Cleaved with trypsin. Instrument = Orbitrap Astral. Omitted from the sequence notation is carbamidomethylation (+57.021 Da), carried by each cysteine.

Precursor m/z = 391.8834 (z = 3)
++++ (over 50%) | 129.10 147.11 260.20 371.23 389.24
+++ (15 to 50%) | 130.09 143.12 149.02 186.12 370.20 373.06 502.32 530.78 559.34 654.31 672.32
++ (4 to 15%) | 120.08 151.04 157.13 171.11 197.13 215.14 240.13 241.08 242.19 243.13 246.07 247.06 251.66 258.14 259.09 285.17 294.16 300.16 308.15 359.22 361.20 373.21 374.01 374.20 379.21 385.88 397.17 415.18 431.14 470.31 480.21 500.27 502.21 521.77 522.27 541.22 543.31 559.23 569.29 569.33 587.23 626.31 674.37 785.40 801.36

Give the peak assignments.
| m/z | ion |
|---|---|
| 147.11 | y1 +K |
| 260.20 | y2 +L |
| 389.24 | y3 +E |
| 502.32 | y4 +I |
| 251.66 | y4²⁺ |
| 559.34 | y5 +G |
| 674.37 | y6 +D |
| 530.78 | y9²⁺ +KEE |
| 242.19 | b2 +LK |
| 371.23 | b3 +E |
| 186.12 | b3²⁺ |
| 500.27 | b4 +E |
| 308.15 | b5²⁺ +D |
| 672.32 | b6 +G |
| 785.40 | b7 +I |
| 129.10 | y1-H2O |
| 130.09 | y1-NH3 |
| 521.77 | y9-H2O²⁺ |
| 522.27 | y9-NH3²⁺ |
| 654.31 | b6-H2O |
| 385.88 | precursor-H2O³⁺ |
| 143.12 | internal GI-CO |
| 171.11 | internal GI |
| 215.14 | internal IE-CO |
| 240.13 | internal KE-H2O |
| 241.08 | internal EE-H2O |
| 243.13 | internal IE |
| 258.14 | internal KE |
| 259.09 | internal EE |
| 300.16 | internal GIE |
| 415.18 | internal EDGI |
| 431.14 | internal EEDG |
| 502.21 | internal KEED |

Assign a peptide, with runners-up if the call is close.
{"LKEEDGIELK": "very high, 99%"}

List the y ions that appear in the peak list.
y1, y2, y3, y4, y5, y6 and y9.

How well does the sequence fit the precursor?
From the calculated m/z, 391.8836, an error of -0.4 ppm follows.

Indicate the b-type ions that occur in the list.
b2, b3, b4, b5, b6 and b7.